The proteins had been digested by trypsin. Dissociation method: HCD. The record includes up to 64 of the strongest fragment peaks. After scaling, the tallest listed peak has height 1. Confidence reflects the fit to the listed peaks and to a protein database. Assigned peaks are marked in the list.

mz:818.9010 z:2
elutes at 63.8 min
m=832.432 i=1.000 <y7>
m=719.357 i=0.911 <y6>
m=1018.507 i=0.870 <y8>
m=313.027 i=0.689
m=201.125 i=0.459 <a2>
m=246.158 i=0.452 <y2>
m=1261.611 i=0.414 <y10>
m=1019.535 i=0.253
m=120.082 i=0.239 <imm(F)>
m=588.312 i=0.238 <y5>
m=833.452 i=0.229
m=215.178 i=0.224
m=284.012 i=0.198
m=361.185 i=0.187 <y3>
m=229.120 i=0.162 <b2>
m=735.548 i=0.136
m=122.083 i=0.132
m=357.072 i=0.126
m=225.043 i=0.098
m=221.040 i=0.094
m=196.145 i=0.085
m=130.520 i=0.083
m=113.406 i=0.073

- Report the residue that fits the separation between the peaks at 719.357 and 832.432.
  Difference 113.075, in line with leucine or isoleucine (L/I) (residue mass 113.084).

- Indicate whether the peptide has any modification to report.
  No, none.

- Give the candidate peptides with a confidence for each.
  DLFNEWLMQVDAR [99%]

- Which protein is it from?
  Tigger transposable element-derived protein 6 (TIGD6, Q17RP2), residues 259 to 271.

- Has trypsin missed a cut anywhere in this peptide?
  No site was missed.